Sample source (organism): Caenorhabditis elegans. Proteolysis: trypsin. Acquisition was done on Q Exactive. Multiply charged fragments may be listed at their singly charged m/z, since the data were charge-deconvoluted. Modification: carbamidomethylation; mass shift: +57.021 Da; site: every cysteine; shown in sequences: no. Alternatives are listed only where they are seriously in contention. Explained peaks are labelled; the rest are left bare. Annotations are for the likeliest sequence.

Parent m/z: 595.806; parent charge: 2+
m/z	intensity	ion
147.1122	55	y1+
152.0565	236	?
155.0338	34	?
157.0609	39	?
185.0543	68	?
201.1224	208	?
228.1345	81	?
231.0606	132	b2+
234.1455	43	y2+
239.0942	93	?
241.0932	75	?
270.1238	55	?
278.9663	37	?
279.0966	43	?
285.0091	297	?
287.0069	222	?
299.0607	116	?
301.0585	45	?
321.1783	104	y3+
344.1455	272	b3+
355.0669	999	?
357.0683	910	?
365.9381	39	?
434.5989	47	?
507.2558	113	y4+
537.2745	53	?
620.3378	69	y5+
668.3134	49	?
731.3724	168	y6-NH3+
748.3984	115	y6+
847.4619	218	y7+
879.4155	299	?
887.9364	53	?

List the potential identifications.
DDLVQLWSSK - firm

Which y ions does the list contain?
y1, y2, y3, y4, y5, y6 and y7.

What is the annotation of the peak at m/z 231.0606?
The peak at m/z 231.0606 is the ion b2+, which here means the first 2 residues (DD), charge 1+.

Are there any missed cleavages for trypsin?
It has none.

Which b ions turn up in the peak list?
b2 and b3.